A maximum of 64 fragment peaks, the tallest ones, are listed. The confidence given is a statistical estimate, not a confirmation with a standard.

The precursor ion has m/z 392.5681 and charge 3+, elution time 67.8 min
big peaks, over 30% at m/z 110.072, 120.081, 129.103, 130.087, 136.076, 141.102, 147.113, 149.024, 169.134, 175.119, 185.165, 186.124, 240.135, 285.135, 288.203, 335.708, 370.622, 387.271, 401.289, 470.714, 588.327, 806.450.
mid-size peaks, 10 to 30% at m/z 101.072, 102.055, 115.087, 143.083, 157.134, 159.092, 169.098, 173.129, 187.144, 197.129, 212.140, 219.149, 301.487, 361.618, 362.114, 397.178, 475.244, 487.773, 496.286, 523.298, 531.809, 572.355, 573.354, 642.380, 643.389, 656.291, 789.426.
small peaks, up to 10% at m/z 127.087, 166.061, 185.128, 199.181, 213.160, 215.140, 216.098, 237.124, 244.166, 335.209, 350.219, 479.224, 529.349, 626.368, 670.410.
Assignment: LAK[Carbamidomethyl]YNQLLR (prob. 0.45); LAK[Carbamidomethyl]YNQILR (prob. 0.45)
The sequence fits with Ile and with Leu.
Neutral mass: 1174.682 Da
Peak identities (best match):
y1+ 175.119
y2+ 288.203
immonium Y 136.076
y3+ 401.289
y6+ 806.450
y6-NH3+ 789.426
y8++ 531.809
a2+ 157.134
y5+ 643.389
y8-NH3++ 523.298
y7++ 496.286
immonium Q 101.072
y7-NH3++ 487.773
y4+ 529.349
b2+ 185.128
y5-NH3+ 626.368

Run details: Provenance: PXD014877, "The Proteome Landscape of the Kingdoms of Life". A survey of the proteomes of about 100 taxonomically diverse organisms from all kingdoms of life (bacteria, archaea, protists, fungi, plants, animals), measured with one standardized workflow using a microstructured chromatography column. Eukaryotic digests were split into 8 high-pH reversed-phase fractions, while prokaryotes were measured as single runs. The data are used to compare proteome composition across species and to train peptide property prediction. Protein digestion was performed with trypsin. These are HCD spectra acquired on Q Exactive.